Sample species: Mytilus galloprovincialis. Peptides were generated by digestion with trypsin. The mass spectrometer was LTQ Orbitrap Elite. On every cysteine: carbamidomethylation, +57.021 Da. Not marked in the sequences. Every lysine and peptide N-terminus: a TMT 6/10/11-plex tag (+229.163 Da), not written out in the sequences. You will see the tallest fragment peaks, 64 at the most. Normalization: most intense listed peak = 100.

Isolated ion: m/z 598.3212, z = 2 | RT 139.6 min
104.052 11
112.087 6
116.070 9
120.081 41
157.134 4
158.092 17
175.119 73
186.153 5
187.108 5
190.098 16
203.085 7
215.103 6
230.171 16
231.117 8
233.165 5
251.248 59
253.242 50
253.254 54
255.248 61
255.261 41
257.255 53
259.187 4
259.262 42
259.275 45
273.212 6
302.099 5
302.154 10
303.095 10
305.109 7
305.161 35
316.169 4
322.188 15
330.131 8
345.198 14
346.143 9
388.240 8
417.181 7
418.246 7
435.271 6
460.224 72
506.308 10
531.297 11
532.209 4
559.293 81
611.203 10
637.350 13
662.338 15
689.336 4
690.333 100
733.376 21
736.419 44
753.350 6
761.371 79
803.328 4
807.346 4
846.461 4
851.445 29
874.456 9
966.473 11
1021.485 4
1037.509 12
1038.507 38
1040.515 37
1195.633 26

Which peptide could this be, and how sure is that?
DDVMAIFR
Certainty: 99%

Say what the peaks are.
175.119 [y1 +R], 322.188 [y2 +F], 435.271 [y3 +I], 506.308 [y4 +A], 637.350 [y5 +M], 736.419 [y6 +V], 851.445 [y7 +D], 345.198 [b1 +D], 460.224 [b2 +D], 559.293 [b3 +V], 690.333 [b4 +M], 761.371 [b5 +A], 874.456 [b6 +I], 158.092 [y1-NH3], 305.161 [y2-NH3], 418.246 [y3-NH3], 531.297 [a3], 662.338 [a4], 733.376 [a5], 846.461 [a6], 1195.633 [precursor], 187.108 [int(DV-CO)], 203.085 [int(MA)], 215.103 [int(DV)], 231.117 [int(VM)], 302.154 [int(VMA)], 316.169 [int(MAI)], 346.143 [int(DVM)], 417.181 [int(DVMA)], 104.052 [Imm-M], 112.087 [Imm-R-NH3], 120.081 [Imm-F], 230.171 [cleaved tag]

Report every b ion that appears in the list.
b1, b2, b3, b4, b5 and b6.

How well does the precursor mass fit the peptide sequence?
Theoretical m/z 598.3208; mass error +0.7 ppm.

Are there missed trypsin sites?
There are none.

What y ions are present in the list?
y1, y2, y3, y4, y5, y6 and y7.